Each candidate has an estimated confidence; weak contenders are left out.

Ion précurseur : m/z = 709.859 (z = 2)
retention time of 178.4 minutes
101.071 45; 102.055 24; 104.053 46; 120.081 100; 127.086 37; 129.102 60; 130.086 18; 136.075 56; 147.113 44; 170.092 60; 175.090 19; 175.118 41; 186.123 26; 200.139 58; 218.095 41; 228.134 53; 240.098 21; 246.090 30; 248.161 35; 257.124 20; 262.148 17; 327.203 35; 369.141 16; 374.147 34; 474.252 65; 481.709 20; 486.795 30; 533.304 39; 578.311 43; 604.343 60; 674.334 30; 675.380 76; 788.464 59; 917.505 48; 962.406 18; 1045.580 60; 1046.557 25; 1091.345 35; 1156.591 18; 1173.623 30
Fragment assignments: 175.118: y1 +R, 262.148: y2 +S, 533.304: y5 +SLA, 604.343: y6 +A, 675.380: y7 +A, 788.464: y8 +L, 917.505: y9 +E, 1173.623: y11 +QQ, 246.090: b2 +NM, 374.147: b3 +Q, 1156.591: y11-NH3, 578.311: y11-H2O 2+, 218.095: a2, 257.124: internal-QQ, 101.071: Q immonium, 102.055: E immonium, 104.053: M immonium
Ranking:
* NMQQELAASLASR: almost certain
Modified residues: none | Monoisotopic mass: 1417.6984 Da | Bond coverage: 9 of 12 | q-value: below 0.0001 | Residues whose order the peaks leave open: N1-M2, S9-A11

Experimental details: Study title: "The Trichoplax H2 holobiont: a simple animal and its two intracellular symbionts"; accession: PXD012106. The biological source of the sample is Trichoplax sp. H2. Sample details: material: whole animals. Protease for the digest: trypsin. How were the spectra acquired? On Q Exactive, using HCD.